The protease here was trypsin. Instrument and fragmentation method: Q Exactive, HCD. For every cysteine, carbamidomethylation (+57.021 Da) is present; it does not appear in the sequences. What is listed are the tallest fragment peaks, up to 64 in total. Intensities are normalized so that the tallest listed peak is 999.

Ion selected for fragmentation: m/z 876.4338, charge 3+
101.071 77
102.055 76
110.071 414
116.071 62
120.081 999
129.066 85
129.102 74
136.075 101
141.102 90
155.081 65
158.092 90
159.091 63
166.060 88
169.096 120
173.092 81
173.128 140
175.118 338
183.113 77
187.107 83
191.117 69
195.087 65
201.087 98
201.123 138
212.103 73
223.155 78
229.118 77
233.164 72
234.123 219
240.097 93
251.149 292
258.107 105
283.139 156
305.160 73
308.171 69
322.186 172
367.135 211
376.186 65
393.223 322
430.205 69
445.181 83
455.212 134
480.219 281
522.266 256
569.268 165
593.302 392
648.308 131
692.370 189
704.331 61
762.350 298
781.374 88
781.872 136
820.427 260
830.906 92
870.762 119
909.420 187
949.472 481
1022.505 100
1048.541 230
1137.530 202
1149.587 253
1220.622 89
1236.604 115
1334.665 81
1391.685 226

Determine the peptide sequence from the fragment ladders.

The precursor's neutral mass is 2626.280 Da, given m/z 876.4338 and charge 3+.

y ions: C-terminus first, starting mass water plus a proton (19.018):
y1 175.118: +156.100 = R
y2 322.186: +147.068 = F
y3 393.223: +71.037 = A
y4 522.266: +129.043 = E
y5 593.302: +71.036 = A
y6 692.370: +99.068 = V
y7 820.427: +128.057 = Q
y8 949.472: +129.045 = E
y9 1048.541: +99.069 = V
y10 1149.587: +101.046 = T
y11 1220.622: +71.035 = A
y ion 1334.665: +114.043 = a gap consistent with N, or G + G
y ion 1391.685: +57.020 = G
From the final y ion to the whole peptide (MH+): 1235.60 = an unread stretch

b ladder, read from the N-terminal end, beginning with a proton (1.007):
b2 251.149: +250.142 = a gap that fits H + L/I (order open)
b3 308.171: +57.022 = G
b5 480.219: +172.048 = a gap that fits D + G (order open)
b7 648.308: +168.089 = a gap that fits A + P (order open)
b8 762.350: +114.042 = N
b9 909.420: +147.070 = F
b10 1022.505: +113.085 = L/I
b11 1137.530: +115.025 = D
b12 1236.604: +99.074 = V

Result: [250.142]G[172.048][168.089]NFLDVG[114.043]ATVEQVAEAFR, incomplete where a mass is shown. L stands for leucine or isoleucine, which have the same mass.

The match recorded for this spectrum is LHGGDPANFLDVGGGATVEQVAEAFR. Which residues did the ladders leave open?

LH weighs 250.143, for the gap of 250.142.
GD weighs 172.048, for the gap of 172.048.
PA weighs 168.090, for the gap of 168.089.
GG weighs 114.043, for the gap of 114.043.
Total: 2626.278 Da calculated, 2626.280 Da from the precursor.

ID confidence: 99%
Annotated peaks: y1 (175.12) | y2 (322.19) | y3 (393.22) | y4 (522.27) | y5 (593.30) | y6 (692.37) | y7 (820.43) | y8 (949.47) | y9 (1048.54) | y10 (1149.59) | y11 (1220.62) | y13 (1334.67) | y14 (1391.69) | b2 (251.15) | b3 (308.17) | b5 (480.22) | b7 (648.31) | b8 (762.35) | b9 (909.42) | b9²⁺ (455.21) | b10 (1022.51) | b11 (1137.53) | b11²⁺ (569.27) | b12 (1236.60) | b15²⁺ (704.33) | y1-NH3 (158.09) | y2-NH3 (305.16) | b17-H2O²⁺ (781.37) | b18-H2O²⁺ (830.91) | a2 (223.16) | p-NH3³⁺ (870.76) | internal GA (129.07) | internal PA-CO (141.10) | internal AT-H2O (155.08) | internal PA (169.10) | internal AT (173.09) | internal TV-CO (173.13) | internal TV-H2O (183.11) | internal HG (195.09) | internal AE (201.09) | internal TV (201.12) | internal LD (229.12) | internal EQ-H2O (240.10) | internal EQ (258.11) | internal PAN (283.14) | internal HGGD (367.14) | internal FLD (376.19) | internal PANF (430.21) | imm Q (101.07) | imm E (102.06) | imm H (110.07) | imm F (120.08) | b17-H2O²⁺ 13C (781.87)